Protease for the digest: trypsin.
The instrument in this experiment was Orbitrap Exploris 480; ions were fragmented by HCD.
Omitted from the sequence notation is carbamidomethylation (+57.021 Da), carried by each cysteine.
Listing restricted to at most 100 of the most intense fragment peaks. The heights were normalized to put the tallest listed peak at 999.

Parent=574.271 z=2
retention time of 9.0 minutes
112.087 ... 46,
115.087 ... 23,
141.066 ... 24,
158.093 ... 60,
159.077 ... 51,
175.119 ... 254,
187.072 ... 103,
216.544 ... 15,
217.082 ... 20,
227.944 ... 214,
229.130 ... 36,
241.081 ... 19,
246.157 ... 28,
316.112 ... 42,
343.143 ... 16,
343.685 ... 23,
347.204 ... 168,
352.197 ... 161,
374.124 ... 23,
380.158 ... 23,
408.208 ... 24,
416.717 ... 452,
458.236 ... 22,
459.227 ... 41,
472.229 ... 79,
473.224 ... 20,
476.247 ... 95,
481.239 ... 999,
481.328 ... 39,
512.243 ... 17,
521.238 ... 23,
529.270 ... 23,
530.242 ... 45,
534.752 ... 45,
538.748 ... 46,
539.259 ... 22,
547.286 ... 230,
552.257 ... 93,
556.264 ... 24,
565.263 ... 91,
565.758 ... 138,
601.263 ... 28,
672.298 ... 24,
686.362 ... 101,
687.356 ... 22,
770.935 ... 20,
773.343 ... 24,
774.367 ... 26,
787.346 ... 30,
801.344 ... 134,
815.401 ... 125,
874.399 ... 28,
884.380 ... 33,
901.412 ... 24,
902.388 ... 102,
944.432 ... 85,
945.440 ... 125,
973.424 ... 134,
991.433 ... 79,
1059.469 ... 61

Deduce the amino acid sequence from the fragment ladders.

The precursor m/z of 574.271 at charge 2+ translates to a neutral mass of 1146.527 Da.

Series: y; read from: C-terminus; start: water plus a proton (19.018):
y1 175.119: +156.101 = R
y2 246.157: +71.038 = A
y3 347.204: +101.047 = T
y4 476.247: +129.043 = E
y5 547.286: +71.039 = A
Last y ion to whole peptide (MH+): 600.25 = residues left unassigned

b series (read from the N-terminus; start 1.007, a proton):
b? 187.072: +186.065 = possibly W, or A + D, or E + G
b? 316.112: +129.040 = E
b? 601.263: +285.151 = possibly E + R, or V + W
b? 672.298: +71.035 = A
b? 801.344: +129.046 = E
b? 902.388: +101.044 = T
b? 973.424: +71.036 = A
MH+ - H2O - last b ion: 156.10 = R

These singly charged ions give only part of the sequence: {186.065}E{285.151}AETAR.

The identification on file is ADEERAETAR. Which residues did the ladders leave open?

Gap 186.065 -> AD (186.064)
Gap 285.151 -> ER (285.144)
Total: 1146.527 Da calculated, 1146.527 Da from the precursor.

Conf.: 0.99
Peak labels:
* 175.119 = y1
* 246.157 = y2
* 347.204 = y3
* 476.247 = y4
* 547.286 = y5
* 352.197 = y6²⁺
* 416.717 = y7²⁺
* 481.239 = y8²⁺
* 538.748 = y9²⁺
* 187.072 = b2
* 316.112 = b3
* 601.263 = b5
* 672.298 = b6
* 801.344 = b7
* 902.388 = b8
* 973.424 = b9
* 158.093 = y1-NH3
* 229.130 = y2-NH3
* 458.236 = y4-H2O
* 459.227 = y4-NH3
* 529.270 = y5-H2O
* 686.362 = y6-NH3
* 343.685 = y6-NH3²⁺
* 815.401 = y7-NH3
* 408.208 = y7-NH3²⁺
* 472.229 = y8-H2O²⁺
* 1059.469 = y9-NH3
* 530.242 = y9-NH3²⁺
* 884.380 = b8-H2O
* 159.077 = a2
* 773.343 = a7
* 874.399 = a8
* 565.263 = precursor-H2O²⁺
* 565.758 = precursor-NH3²⁺
* 112.087 = Imm-R-NH3